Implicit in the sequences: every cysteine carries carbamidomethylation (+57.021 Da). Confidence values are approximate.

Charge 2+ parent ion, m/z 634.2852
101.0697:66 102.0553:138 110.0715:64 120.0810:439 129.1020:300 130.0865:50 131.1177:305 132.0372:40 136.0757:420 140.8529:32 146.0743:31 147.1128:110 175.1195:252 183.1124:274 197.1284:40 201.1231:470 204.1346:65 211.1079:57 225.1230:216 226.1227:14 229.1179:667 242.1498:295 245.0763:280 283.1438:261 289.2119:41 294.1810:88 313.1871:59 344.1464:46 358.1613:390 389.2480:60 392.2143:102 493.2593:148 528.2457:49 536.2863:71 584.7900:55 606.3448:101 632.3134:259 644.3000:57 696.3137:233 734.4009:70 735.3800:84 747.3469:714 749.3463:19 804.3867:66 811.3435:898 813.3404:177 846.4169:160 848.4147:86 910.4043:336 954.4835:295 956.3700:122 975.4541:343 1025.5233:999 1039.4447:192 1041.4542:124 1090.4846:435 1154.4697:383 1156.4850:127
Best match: IDEVDCM[Oxidation]TLR
Conf.: almost certain, 99%
PTMs: oxidation on M7; Elemental formula: C50H86N14O20S2; Backbone bonds with an ion: 8 of 9; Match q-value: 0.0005; From protein: Tektin (Tektin-C, Q8T3Z0); Protein positions: 404-413; Order not fixed by the main ion series: T8-L9
Peak annotations:
101.0697 66 unassigned
102.0553 138 E immonium
110.0715 64 unassigned
120.0810 439 unassigned
129.1020 300 unassigned
130.0865 50 unassigned
131.1177 305 unassigned
132.0372 40 unassigned
136.0757 420 unassigned
140.8529 32 unassigned
146.0743 31 unassigned
147.1128 110 unassigned
175.1195 252 y1
183.1124 274 unassigned
197.1284 40 unassigned
201.1231 470 a2
204.1346 65 unassigned
211.1079 57 b2-H2O
225.1230 216 unassigned
226.1227 14 unassigned
229.1179 667 b2
242.1498 295 unassigned
245.0763 280 unassigned
283.1438 261 unassigned
289.2119 41 unassigned
294.1810 88 unassigned
313.1871 59 unassigned
344.1464 46 int. DEV
358.1613 390 b3
389.2480 60 y3
392.2143 102 unassigned
493.2593 148 unassigned
528.2457 49 unassigned
536.2863 71 y4
584.7900 55 unassigned
606.3448 101 unassigned
632.3134 259 y5-CH4SO
644.3000 57 unassigned
696.3137 233 y5
734.4009 70 unassigned
735.3800 84 unassigned
747.3469 714 y6-CH4SO
749.3463 19 unassigned
804.3867 66 unassigned
811.3435 898 y6
813.3404 177 unassigned
846.4169 160 y7-CH4SO
848.4147 86 unassigned
910.4043 336 y7
954.4835 295 unassigned
956.3700 122 unassigned
975.4541 343 y8-CH4SO
1025.5233 999 unassigned
1039.4447 192 y8
1041.4542 124 unassigned
1090.4846 435 y9-CH4SO
1154.4697 383 y9
1156.4850 127 unassigned

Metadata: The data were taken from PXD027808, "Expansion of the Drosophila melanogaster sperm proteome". The biological material was derived from Drosophila melanogaster. The proteins were cleaved with trypsin. Spectra from Q Exactive.